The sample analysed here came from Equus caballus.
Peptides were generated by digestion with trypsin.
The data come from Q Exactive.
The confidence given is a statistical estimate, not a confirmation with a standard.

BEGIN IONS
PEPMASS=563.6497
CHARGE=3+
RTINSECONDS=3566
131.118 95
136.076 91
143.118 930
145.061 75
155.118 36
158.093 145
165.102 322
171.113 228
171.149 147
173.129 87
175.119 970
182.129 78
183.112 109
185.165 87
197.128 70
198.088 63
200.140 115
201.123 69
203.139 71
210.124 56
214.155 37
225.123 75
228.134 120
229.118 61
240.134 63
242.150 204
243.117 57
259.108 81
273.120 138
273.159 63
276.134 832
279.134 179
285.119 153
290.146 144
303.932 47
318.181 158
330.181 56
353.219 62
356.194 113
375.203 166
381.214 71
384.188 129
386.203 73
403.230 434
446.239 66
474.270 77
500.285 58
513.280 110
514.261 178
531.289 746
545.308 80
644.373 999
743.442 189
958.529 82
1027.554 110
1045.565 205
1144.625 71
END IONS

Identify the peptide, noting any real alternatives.
GIFQVVSGGTVLQLDR 0.99

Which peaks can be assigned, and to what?
175.12	y1+
290.15	y2+
403.23	y3+
531.29	y4+
743.44	y6+
958.53	y9+
1144.63	y11+
171.11	b2+
318.18	b3+
446.24	b4+
545.31	b5+
644.37	b6+
1045.57	b11+
158.09	y1-NH3+
273.12	y2-NH3+
386.20	y3-NH3+
513.28	y4-H2O+
514.26	y4-NH3+
1027.55	b11-H2O+
143.12	a2+
145.06	int(SG)
173.13	int(TV-CO)
183.11	int(TV-H2O)
200.14	int(QV-CO)
201.12	int(TV)
214.16	int(LQ-CO)
228.13	int(QV)
229.12	int(LD)
242.15	int(LQ)
276.13	int(FQ)
375.20	int(FQV)
474.27	int(FQVV)

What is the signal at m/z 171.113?
Ion: b2+. m/z: 171.113. Corresponds to the first 2 residues (GI), charge 1+.

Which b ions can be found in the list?
b2, b3, b4, b5, b6 and b11.

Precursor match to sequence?
By calculation the m/z is 563.6492, which means an error of +0.9 ppm.